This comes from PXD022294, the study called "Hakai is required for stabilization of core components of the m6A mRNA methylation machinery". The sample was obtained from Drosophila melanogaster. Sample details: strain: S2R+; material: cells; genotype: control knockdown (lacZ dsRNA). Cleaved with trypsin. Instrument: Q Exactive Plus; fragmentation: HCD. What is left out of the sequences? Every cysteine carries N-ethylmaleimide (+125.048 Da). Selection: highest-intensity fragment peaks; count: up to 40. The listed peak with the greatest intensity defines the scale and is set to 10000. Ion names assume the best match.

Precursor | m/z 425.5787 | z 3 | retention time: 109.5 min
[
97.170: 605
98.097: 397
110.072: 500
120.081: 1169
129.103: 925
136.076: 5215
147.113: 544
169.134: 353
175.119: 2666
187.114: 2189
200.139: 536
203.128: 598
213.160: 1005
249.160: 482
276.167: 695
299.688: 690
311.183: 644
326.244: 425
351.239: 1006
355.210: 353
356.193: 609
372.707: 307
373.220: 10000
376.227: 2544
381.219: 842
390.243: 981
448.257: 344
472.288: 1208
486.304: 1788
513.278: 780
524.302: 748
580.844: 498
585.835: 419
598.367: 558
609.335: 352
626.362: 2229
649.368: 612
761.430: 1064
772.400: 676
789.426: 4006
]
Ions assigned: y1 +R 175.119, y2 +T 276.167, y3 +P 373.220, y3^2 187.114, y4 +L 486.304, y5 +Y 649.368, y8^2 +REL 524.302, y9^2 +L 580.844, b4 513.278, b5 +L 626.362, b6 +Y 789.426, y3-H2O 355.210, y3-NH3 356.193, b5-NH3 609.335, b6-NH3 772.400, a2 200.139, a5 598.367, a6 761.430, imm Y 136.076
Putative peptide: NLRELYLPTR
Est. probability: 0.99
Modifications: none | Monoisotopic mass: 1273.7143 Da | Matched intensity: 69% | Cleavages seen: 8 of 9 | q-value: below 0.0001 | Residues the ladder does not order: R3-E4